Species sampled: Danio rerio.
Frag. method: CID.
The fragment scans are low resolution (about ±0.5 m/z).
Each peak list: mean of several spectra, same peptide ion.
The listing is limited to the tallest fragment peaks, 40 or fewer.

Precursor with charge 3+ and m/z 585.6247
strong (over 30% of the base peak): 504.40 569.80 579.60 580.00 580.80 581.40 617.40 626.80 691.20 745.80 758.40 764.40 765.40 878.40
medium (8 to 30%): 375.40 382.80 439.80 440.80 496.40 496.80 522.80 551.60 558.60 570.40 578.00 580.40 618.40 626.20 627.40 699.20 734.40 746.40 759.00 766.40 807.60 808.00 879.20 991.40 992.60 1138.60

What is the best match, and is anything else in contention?
TYSDPENALFLESIR
Certainty: 99%

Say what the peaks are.
375.40 y3; 504.40 y4; 617.40 y5; 764.40 y6; 382.80 y6++; 745.80 y13++; 878.40 b8; 991.40 b9; 496.40 b9++; 1138.60 b10; 569.80 b10++; 626.20 b11++; 691.20 b12++; 734.40 b13++; 522.80 y9-H2O++; 579.60 precursor-H2O+++; 618.40 y5 isotope; 765.40 y6 isotope; 992.60 b9 isotope

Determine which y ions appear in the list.
y3, y4, y5, y6 and y13.

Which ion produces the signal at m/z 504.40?
The signal at m/z 504.40 is annotated y4: the last 4 residues (ESIR), charge 1+.